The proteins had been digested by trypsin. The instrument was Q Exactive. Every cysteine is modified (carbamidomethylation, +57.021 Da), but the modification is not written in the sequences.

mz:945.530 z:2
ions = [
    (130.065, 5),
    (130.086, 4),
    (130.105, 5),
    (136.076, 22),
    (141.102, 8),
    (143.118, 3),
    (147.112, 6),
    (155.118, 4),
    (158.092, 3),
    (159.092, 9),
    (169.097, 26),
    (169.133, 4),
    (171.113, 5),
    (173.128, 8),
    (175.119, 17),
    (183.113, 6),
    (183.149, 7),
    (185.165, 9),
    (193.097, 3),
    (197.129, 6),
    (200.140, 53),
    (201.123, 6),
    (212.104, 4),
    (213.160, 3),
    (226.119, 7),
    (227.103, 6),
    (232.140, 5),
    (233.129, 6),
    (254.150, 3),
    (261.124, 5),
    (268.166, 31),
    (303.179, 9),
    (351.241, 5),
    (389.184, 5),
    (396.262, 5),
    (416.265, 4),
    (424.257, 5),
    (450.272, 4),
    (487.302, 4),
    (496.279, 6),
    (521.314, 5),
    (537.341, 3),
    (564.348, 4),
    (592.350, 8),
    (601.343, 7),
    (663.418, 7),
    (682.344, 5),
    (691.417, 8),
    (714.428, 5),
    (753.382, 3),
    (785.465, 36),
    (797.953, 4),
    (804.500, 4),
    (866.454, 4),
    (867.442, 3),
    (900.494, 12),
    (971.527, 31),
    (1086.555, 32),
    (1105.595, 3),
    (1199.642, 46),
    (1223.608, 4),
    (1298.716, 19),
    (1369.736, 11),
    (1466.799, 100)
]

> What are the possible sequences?
[Gln->pyro-Glu]-QLAKPAVLDADALNALAGR
Confidence in the match: 99%

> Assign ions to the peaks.
1466.799 = y15; 200.140 = AK internal; 1199.642 = y12; 785.465 = y8; 1086.555 = y11; 971.527 = y10; 268.166 = a3; 169.097 = PA internal; 1298.716 = y13; 175.119 = y1; 900.494 = y9; 1369.736 = y14; 185.165 = VL-CO internal; 303.179 = y3; 592.350 = b6; 141.102 = PA-CO internal; 691.417 = b7; 663.418 = a7; 601.343 = y6; 197.129 = a2; 496.279 = PAVLD internal; 521.314 = b5; 232.140 = y2; 171.113 = AV internal; 714.428 = y7; 396.262 = a4; 424.257 = b4; 804.500 = b8; 564.348 = a6; 487.302 = y5; 416.265 = y4; 797.953 = y16(2+); 213.160 = VL internal; 1105.595 = b11; 143.118 = AV-CO internal; 158.092 = y1-NH3

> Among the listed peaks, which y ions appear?
y1, y2, y3, y4, y5, y6, y7, y8, y9, y10, y11, y12, y13, y14, y15 and y16.